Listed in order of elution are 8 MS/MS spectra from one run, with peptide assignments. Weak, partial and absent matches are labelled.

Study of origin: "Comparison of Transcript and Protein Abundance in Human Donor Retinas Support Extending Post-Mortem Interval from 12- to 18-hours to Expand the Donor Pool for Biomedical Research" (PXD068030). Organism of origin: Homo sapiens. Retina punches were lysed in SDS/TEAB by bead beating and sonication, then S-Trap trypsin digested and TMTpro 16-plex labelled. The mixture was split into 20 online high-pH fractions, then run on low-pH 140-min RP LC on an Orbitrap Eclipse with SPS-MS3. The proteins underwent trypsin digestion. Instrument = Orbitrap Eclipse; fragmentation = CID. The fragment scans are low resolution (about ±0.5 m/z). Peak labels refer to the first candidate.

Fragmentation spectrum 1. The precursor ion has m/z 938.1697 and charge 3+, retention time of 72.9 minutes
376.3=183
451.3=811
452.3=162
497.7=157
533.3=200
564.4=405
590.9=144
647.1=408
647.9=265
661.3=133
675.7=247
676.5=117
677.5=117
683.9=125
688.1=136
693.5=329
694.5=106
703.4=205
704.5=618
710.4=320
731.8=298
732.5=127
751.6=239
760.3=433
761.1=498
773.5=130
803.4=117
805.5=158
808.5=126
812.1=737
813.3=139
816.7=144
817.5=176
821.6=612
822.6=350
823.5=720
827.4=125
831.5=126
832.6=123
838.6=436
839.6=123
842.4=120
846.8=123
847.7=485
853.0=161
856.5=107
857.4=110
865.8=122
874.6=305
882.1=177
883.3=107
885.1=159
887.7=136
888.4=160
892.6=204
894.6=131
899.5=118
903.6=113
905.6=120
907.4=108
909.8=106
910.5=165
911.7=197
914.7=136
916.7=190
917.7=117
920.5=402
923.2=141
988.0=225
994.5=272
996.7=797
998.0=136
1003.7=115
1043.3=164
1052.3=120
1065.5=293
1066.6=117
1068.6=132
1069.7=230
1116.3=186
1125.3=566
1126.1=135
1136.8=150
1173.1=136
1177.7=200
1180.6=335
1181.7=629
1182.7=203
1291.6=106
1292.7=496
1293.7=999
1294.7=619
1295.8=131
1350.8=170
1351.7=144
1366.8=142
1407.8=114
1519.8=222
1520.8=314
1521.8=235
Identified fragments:
- y1, 451.3
- y2, 564.4
- y3, 693.5
- y4, 821.6
- y7, 1177.7
- y8, 1292.7
- y8^2, 647.1
- y9^2, 703.4
- y11, 1519.8
- y11^2, 760.3
- y13^2, 874.6
- b1, 376.3
- b5, 831.5
- b6, 994.5
- b7, 1065.5
- b8, 1180.6
- b9, 1293.7
- b10, 1350.8
- b11, 1407.8
- b11^2, 704.5
- b12, 1520.8
- b12^2, 761.1
- b16^2, 996.7
- b18^2, 1125.3
- b19^2, 1181.7
- b18-18^2, 1116.3
- y1 M+1, 452.3
- y3 M+1, 694.5
- y4 M+1, 822.6
- b7 M+1, 1066.6
- b9 M+1, 1294.7
- b10 M+1, 1351.7
- b12 M+1, 1521.8
Possible peptides: {"(tmtpro)-APQETYADIGGLDN(deam)QIQEIK(tmtpro)": 0.80, "(tmtpro)-APQETYADIGGLDNQ(deam)IQEIK(tmtpro)": 0.15}
The doubt is over which residue is modified.
Precursor neutral mass: 2811.487 Da

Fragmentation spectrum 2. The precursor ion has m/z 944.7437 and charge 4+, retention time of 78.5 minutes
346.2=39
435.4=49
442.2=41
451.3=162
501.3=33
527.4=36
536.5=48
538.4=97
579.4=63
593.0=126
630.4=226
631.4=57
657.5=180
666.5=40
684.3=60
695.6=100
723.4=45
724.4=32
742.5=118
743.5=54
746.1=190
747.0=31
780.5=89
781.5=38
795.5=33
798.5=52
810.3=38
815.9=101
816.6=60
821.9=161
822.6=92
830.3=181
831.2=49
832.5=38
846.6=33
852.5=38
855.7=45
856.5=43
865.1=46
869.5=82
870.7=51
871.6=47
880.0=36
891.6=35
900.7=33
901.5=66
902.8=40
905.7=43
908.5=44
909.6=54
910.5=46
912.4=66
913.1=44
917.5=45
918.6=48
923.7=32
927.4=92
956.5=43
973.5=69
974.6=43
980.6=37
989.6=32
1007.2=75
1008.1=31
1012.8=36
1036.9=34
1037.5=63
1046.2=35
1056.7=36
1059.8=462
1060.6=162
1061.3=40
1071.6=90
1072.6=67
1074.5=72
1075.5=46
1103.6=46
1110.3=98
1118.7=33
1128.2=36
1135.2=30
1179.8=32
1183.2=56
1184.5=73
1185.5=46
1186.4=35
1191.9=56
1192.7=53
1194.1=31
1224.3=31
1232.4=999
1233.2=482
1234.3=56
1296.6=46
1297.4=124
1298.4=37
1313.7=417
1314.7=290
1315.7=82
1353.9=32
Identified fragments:
- y1, 451.3
- y2, 538.4
- y3, 666.5
- y4, 723.4
- y5, 780.5
- y6, 908.5
- y11^2, 695.6
- y12^2, 746.1
- y18^2, 1059.8
- y19^2, 1110.3
- y21^2, 1232.4
- b2, 501.3
- b3, 630.4
- b5, 798.5
- b6, 869.5
- b7, 956.5
- b8, 1071.6
- b9^2, 593.0
- b10, 1313.7
- b10^2, 657.5
- b3 M+1, 631.4
- y5 M+1, 781.5
- b6 M+1, 870.7
- b8 M+1, 1072.6
- b10 M+1, 1314.7
Possible peptides: {"(tmtpro)-PVEPAASDLEPFTPTDQSVTPEAIAQGGQSK(tmtpro)": 0.99}
Modified residues: a TMTpro tag on the N-terminus and a TMTpro tag on K31 | Elemental formula: C153[13C]14H265N37[15N]4O57 | Mass error: +0.2 ppm | Precursor neutral mass: 3774.946 Da

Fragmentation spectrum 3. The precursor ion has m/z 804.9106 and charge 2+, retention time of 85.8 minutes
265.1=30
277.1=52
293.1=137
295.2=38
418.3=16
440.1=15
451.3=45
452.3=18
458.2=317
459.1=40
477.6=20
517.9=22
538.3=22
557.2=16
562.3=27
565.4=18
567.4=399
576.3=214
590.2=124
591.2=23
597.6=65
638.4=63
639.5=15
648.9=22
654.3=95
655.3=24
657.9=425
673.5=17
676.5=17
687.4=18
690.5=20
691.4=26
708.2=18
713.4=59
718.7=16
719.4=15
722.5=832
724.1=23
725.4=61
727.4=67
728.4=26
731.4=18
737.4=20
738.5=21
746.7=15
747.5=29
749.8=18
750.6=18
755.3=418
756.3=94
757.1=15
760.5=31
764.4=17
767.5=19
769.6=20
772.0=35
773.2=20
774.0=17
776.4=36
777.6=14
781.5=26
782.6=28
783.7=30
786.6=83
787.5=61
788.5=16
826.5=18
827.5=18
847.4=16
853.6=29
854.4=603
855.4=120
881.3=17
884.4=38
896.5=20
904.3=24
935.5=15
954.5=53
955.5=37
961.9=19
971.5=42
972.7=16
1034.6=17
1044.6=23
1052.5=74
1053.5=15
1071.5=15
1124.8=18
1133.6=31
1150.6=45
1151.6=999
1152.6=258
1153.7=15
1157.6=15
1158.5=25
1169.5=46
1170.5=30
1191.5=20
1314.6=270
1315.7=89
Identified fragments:
- y2, 295.2
- y3, 458.2
- y6, 755.3
- y7, 884.4
- y8, 971.5
- y10, 1191.5
- b3, 638.4
- b4, 725.4
- b5, 854.4
- b7, 1052.5
- b8, 1151.6
- b9, 1314.6
- y2-18, 277.1
- y6-18, 737.4
- b8-18, 1133.6
- y3 M+1, 459.1
- b3 M+1, 639.5
- y6 M+1, 756.3
- b5 M+1, 855.4
- b7 M+1, 1053.5
- b8 M+1, 1152.6
- b9 M+1, 1315.7
Possible peptides: {"(tmtpro)-LGYSEPTVYEF": 0.99}
Modified residues: a TMTpro tag on the N-terminus | Elemental formula: C70[13C]7H110N12[15N]2O23 | Mass error: +1.4 ppm | Precursor neutral mass: 1607.807 Da | Termini: one end was not made by the enzyme

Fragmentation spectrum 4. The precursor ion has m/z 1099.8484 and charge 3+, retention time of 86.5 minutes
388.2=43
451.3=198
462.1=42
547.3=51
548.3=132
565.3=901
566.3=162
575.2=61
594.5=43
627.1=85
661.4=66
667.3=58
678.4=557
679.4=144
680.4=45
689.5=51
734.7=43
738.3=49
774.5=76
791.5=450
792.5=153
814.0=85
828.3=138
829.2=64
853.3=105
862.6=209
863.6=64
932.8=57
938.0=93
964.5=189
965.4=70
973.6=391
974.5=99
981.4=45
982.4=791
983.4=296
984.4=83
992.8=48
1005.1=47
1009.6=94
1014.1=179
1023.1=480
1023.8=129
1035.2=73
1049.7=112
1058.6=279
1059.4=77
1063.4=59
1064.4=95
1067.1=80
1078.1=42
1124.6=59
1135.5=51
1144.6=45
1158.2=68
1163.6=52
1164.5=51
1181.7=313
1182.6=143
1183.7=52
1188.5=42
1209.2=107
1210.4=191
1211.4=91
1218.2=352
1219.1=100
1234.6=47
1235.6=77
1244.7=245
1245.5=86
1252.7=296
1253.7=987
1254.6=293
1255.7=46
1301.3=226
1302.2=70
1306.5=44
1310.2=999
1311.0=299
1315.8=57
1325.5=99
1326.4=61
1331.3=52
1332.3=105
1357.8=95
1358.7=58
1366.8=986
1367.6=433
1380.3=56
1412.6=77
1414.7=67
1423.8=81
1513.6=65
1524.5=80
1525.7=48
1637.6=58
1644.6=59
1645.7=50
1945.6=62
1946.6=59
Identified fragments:
- y1, 451.3
- y2, 565.3
- y3, 678.4
- y4, 791.5
- y5, 862.6
- y6, 1009.6
- y7, 1124.6
- y8, 1181.7
- y9, 1252.7
- y9^2, 627.1
- y19^2, 1158.2
- b4, 738.3
- b5, 853.3
- b6, 982.4
- b8, 1210.4
- b9, 1325.5
- b10, 1412.6
- b11, 1513.6
- b12, 1644.6
- b14^2, 938.0
- b15, 1945.6
- b15^2, 973.6
- b16^2, 1023.1
- b17^2, 1058.6
- b19^2, 1144.6
- b20^2, 1218.2
- b21^2, 1253.7
- b22^2, 1310.2
- b23^2, 1366.8
- b24^2, 1423.8
- y2-18, 547.3
- y2-17, 548.3
- y3-17, 661.4
- y4-17, 774.5
- y8-18, 1163.6
- y9-18, 1234.6
- y9-17, 1235.6
- b12-18^2, 814.0
- b16-18^2, 1014.1
- b17-18^2, 1049.7
- b18-18^2, 1078.1
- b19-18^2, 1135.5
- b20-18^2, 1209.2
- b21-18^2, 1244.7
- b22-18^2, 1301.3
- b23-18^2, 1357.8
- b24-18^2, 1414.7
- b15-18^2 or b6-18, 964.5
- y2 M+1, 566.3
- y3 M+1, 679.4
- y4 M+1, 792.5
- y5 M+1, 863.6
- b6 M+1, 983.4
- y8 M+1, 1182.6
- b8 M+1, 1211.4
- b9 M+1, 1326.4
- b12 M+1, 1645.7
- b15 M+1, 1946.6
Possible peptides: {"(tmtpro)-GSC(cam)EDEPMDSTMDDAVAGDFALINK(tmtpro) via the M+1 peak": 0.99}
Modified residues: a TMTpro tag on the N-terminus, carbamidomethylation on C3 and a TMTpro tag on K25 | Elemental formula: C125[13C]14H220N30[15N]4O51S3 | Precursor neutral mass: 3296.523 Da (M+1 peak)

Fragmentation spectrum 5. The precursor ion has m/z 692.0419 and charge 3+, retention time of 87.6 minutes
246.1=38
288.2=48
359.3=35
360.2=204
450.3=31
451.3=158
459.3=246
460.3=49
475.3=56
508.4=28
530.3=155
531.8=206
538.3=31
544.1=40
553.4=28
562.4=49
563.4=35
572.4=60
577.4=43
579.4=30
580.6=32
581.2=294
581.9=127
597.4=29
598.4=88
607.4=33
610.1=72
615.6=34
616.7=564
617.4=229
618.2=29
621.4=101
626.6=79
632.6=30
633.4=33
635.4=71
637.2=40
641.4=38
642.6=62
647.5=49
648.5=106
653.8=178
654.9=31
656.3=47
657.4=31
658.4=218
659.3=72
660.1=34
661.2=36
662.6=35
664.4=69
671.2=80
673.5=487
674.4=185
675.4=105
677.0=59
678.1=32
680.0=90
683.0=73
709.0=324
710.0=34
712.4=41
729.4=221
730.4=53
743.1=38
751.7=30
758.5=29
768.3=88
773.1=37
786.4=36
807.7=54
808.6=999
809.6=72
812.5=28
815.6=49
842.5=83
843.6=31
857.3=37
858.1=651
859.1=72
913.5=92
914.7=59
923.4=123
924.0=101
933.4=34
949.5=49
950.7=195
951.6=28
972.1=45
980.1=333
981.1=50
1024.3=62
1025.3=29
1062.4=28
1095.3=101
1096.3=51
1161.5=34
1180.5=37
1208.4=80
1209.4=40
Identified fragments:
- y2, 246.1
- y3, 360.2
- y4, 459.3
- y5, 530.3
- y6, 658.4
- y7, 729.4
- y8, 842.5
- y9, 913.5
- b6, 949.5
- b7, 1062.4
- b7^2, 531.8
- b8, 1161.5
- b8^2, 581.2
- b9^2, 616.7
- b10^2, 673.5
- b11^2, 709.0
- b13^2, 808.6
- b14^2, 858.1
- b16^2, 950.7
- y7-17, 712.4
- y4 M+1, 460.3
- y6 M+1, 659.3
- y7 M+1, 730.4
- y8 M+1, 843.6
Possible peptides: {"(tmtpro)-EEDAAELVALAQAVNAR": 0.90}
Modified residues: a TMTpro tag on the N-terminus | Elemental formula: C82[13C]7H149N23[15N]2O31 | Mass error: +0.6 ppm | Precursor neutral mass: 2073.104 Da | Termini: one end was not made by the enzyme

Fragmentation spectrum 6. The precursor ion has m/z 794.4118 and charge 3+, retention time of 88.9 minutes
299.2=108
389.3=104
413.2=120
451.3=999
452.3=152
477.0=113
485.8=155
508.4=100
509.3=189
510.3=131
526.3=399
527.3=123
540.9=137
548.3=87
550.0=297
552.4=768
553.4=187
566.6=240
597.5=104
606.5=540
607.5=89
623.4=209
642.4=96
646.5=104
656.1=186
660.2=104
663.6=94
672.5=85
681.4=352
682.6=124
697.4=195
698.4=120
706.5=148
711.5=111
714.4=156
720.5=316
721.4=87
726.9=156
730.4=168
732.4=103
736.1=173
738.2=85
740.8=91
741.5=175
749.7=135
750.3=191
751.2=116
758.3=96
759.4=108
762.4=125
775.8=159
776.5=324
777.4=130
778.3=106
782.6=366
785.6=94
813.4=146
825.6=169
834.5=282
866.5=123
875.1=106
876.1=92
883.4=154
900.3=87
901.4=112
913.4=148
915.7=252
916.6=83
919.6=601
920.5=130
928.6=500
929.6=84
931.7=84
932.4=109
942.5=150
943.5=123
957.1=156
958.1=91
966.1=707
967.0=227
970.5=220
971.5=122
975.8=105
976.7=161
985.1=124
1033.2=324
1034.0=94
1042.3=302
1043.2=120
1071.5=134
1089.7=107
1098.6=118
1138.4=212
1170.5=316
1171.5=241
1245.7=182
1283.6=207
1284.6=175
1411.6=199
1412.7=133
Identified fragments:
- y1, 451.3
- y2, 552.4
- y3, 681.4
- y5, 883.4
- y6, 970.5
- y7, 1098.6
- y8^2, 606.5
- y9^2, 656.1
- y10^2, 720.5
- y12^2, 834.5
- y14^2, 928.6
- y15^2, 985.1
- y16^2, 1042.3
- b3, 299.2
- b4, 413.2
- b5, 526.3
- b7, 714.4
- b8, 813.4
- b9, 942.5
- b10, 1071.5
- b11, 1170.5
- b12, 1283.6
- b12^2, 642.4
- b13, 1411.6
- b13^2, 706.5
- b17^2, 915.7
- b18^2, 966.1
- y14-18^2, 919.6
- b5-17, 509.3
- b13-18^2 or b7-17, 697.4
- y1 M+1, 452.3
- b5 M+1, 527.3
- y2 M+1, 553.4
- y3 M+1, 682.6
- y6 M+1, 971.5
- b11 M+1, 1171.5
- b12 M+1, 1284.6
- b13 M+1, 1412.7
Possible peptides: {"NALNIGMVEEVLQSSDETK(tmtpro)": 0.99}
Modified residues: a TMTpro tag on K19 | Elemental formula: C94[13C]7H170N24[15N]2O37S | Mass error: +0.8 ppm | Precursor neutral mass: 2380.214 Da

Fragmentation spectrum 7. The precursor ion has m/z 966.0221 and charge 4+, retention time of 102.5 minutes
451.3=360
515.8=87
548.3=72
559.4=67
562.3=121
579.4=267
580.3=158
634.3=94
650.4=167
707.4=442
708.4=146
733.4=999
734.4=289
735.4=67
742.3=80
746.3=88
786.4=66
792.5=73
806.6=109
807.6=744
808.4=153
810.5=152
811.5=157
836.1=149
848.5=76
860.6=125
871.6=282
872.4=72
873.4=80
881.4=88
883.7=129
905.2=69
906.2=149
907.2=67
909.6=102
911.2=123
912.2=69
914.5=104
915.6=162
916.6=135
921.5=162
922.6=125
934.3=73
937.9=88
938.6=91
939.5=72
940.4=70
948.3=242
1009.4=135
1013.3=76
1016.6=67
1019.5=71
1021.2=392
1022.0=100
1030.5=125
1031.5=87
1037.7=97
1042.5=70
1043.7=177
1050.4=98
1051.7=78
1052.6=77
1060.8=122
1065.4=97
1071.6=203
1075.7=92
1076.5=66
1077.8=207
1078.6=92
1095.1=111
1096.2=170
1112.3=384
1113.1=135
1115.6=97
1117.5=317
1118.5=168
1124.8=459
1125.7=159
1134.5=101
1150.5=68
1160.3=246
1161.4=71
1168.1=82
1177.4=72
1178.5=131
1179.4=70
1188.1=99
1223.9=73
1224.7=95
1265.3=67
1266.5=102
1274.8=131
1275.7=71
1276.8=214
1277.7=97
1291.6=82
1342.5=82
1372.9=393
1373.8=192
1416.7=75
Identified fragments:
- y1, 451.3
- y2, 579.4
- y3, 650.4
- y4, 707.4
- y5, 806.6
- y6, 921.5
- y7, 1050.4
- y8, 1178.5
- y9, 1291.6
- y13^2, 860.6
- y14^2, 911.2
- y17^2, 1060.8
- y18^2, 1096.2
- y19^2, 1124.8
- y20^2, 1160.3
- y22^2, 1274.8
- y24^2, 1372.9
- b3, 634.3
- b4, 733.4
- b7, 1030.5
- b8, 1117.5
- b13^2, 807.6
- b18^2, 1021.2
- b19^2, 1071.6
- b24^2, 1342.5
- b20-18^2, 1112.3
- b23-18^2, 1276.8
- y4 M+1, 708.4
- b4 M+1, 734.4
- b7 M+1, 1031.5
- b8 M+1, 1118.5
- y8 M+1, 1179.4
Possible peptides: {"(tmtpro)-EEAVPEASPVTQAGASVITVETVIQEN(deam)VGAQK(tmtpro)": 0.98}
Modified residues: a TMTpro tag on the N-terminus, deamidation on N27 and a TMTpro tag on K32 | Elemental formula: C155[13C]14H280N38[15N]4O59 | Mass error: +1.1 ppm | Precursor neutral mass: 3860.059 Da

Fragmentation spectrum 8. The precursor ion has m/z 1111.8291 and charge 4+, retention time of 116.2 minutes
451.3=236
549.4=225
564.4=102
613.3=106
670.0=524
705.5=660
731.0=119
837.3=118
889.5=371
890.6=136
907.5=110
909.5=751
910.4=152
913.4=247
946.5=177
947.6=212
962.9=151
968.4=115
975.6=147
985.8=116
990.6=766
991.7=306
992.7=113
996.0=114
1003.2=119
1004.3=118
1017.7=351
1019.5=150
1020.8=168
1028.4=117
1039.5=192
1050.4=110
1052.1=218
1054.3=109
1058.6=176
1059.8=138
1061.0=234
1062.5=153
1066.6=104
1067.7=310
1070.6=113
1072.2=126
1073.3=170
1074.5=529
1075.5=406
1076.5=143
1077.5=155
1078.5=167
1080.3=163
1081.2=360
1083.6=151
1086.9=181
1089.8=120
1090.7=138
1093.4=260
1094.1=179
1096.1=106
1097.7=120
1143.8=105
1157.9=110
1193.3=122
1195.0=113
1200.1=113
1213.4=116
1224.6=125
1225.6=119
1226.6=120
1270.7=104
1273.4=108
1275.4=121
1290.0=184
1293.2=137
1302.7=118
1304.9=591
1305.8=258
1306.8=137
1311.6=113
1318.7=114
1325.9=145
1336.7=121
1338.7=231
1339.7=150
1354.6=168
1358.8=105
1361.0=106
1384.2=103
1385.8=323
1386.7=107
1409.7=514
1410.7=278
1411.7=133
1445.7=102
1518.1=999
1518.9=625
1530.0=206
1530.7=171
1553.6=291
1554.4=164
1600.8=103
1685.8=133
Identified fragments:
- y1, 451.3
- y2, 564.4
- y5, 889.5
- y6, 990.6
- y7, 1089.8
- y21^2, 1304.9
- y25^2, 1518.1
- y26^2, 1553.6
- b5, 913.4
- b9, 1338.7
- b9^2, 670.0
- b10, 1409.7
- b10^2, 705.5
- b22^2, 1361.0
- y5 M+1, 890.6
- y6 M+1, 991.7
- b9 M+1, 1339.7
- b10 M+1, 1410.7
Possible peptides: {"(tmtpro)-SYDDQLAQIAPETVPEDFILGIEDDTSSVTPVELK(tmtpro) via the M+1 peak": 0.90}
Modified residues: a TMTpro tag on the N-terminus and a TMTpro tag on K35 | Elemental formula: C185[13C]14H314N40[15N]4O69 | Precursor neutral mass: 4443.287 Da (M+1 peak)